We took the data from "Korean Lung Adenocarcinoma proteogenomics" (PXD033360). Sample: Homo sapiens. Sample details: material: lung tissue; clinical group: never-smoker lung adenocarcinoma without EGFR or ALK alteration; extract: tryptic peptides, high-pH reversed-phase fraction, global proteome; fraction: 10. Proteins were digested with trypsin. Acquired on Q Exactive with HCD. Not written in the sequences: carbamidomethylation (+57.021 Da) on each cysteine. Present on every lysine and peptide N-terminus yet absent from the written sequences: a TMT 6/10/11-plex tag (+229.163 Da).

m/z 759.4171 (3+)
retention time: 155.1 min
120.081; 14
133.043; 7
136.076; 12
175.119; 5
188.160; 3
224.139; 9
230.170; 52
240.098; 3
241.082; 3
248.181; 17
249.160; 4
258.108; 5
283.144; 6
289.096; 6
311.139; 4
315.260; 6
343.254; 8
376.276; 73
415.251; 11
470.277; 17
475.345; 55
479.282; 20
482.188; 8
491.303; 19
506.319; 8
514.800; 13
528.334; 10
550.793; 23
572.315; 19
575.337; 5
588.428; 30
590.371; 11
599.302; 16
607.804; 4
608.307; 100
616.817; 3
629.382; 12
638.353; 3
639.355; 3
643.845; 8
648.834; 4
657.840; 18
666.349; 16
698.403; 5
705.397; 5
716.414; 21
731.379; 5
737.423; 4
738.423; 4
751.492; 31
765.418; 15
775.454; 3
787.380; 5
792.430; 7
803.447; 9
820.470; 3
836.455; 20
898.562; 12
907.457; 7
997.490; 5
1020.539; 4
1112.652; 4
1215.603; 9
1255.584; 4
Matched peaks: {"y1 +K": 376.28, "y2 +V": 475.35, "y3 +I": 588.43, "y4 +Y": 751.49, "y5 +F": 898.56, "y7 +DV": 1112.65, "b2 +GQ": 415.25, "b3 +L": 528.33, "b4 +T": 629.38, "b5 +S": 716.41, "b6 +S": 803.45, "b5-18": 698.40, "b10-64": 1215.60, "a6": 775.45, "immonium F": 120.08, "immonium Y": 136.08, "tag ion": 230.17}
Hits: {"GQLTSSM[Oxidation]VDDVFYIVK": "90%"}
Molecular formula: C97[13C]8H168N20[15N]2O31S; Calculated monoisotopic mass: 2275.2176 Da; Error: +5.2 ppm; Matched intensity: 42%; Backbone bonds with an ion: 11 of 15; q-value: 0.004; Measured neutral mass: 2275.229 Da; Stretches of unproven order: G1-Q2, M7-D9, D10-V11
Probably mixed in: IYCVACQELDSDVDK, 3+, precursor 758.38. Ions: y2 491.30, b2 506.32, y3 590.37, b3 666.35, y4 705.40, b4 765.42, y5 792.43, b5 836.46, y6 907.46, y7 1020.54